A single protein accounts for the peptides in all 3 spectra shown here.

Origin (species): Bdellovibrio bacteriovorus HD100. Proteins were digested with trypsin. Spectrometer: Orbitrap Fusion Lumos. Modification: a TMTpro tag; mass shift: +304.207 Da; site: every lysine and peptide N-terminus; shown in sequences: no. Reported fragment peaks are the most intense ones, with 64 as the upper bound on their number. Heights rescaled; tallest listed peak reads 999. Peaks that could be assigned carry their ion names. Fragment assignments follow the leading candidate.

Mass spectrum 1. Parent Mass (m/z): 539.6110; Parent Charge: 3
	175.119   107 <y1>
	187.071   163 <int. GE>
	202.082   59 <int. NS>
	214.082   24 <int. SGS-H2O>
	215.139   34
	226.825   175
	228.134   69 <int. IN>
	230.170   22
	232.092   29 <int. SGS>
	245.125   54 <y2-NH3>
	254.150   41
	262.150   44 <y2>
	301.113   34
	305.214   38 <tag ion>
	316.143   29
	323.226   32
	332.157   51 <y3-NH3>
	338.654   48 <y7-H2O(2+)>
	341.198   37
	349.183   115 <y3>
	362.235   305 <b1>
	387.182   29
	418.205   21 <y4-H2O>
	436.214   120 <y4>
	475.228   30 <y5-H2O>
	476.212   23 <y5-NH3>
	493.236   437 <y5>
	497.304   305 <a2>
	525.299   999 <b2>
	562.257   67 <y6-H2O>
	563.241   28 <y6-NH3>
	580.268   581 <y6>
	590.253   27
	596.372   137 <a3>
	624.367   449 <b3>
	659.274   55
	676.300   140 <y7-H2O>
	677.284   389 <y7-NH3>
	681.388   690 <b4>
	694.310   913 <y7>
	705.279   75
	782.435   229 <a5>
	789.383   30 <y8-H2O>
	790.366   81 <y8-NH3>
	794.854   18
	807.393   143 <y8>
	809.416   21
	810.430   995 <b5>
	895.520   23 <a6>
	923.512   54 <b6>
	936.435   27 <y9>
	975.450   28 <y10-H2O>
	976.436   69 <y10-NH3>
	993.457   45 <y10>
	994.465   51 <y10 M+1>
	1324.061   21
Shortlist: {"GYVGEINSGSSSR": "firm, 99%"}

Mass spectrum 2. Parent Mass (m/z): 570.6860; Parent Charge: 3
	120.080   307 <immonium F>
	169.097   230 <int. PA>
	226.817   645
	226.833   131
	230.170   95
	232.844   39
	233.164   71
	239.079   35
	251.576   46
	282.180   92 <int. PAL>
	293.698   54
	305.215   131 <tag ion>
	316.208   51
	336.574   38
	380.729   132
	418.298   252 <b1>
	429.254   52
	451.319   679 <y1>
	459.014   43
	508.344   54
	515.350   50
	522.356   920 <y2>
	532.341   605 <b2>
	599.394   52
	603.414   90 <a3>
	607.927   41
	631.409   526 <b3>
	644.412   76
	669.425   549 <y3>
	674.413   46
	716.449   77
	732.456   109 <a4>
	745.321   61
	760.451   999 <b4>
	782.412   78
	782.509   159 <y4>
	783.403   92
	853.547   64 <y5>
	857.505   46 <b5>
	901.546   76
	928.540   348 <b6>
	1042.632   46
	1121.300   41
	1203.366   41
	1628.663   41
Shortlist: {"LNVEPALFAK": "firm, 99%"}

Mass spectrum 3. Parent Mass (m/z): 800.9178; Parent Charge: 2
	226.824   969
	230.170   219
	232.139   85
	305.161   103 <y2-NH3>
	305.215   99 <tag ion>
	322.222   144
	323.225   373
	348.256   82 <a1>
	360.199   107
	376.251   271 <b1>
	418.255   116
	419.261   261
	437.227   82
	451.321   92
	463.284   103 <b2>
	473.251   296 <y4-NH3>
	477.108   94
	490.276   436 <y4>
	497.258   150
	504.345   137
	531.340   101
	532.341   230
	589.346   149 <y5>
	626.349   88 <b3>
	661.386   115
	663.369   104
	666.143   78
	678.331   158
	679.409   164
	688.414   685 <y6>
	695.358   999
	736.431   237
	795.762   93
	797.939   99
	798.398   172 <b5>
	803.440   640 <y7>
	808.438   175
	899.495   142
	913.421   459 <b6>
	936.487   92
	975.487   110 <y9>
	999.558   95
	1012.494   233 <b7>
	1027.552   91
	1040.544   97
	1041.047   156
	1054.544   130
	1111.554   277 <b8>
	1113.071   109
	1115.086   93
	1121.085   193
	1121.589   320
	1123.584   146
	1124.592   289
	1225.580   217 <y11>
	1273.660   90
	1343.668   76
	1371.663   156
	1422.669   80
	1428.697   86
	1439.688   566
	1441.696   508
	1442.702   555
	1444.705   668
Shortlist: {"ASYGDDVVPAFR": "firm, 99%"}

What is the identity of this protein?
Molybdopterin oxidoreductase, iron-sulfur binding subunit (hmoA, Q6MML9).

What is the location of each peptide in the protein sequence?
ASYGDDVVPAFR (233-244), LNVEPALFAK (350-359), GYVGEINSGSSSR (574-586).

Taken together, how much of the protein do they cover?
They account for 35 of the protein's 1033 residues (3%).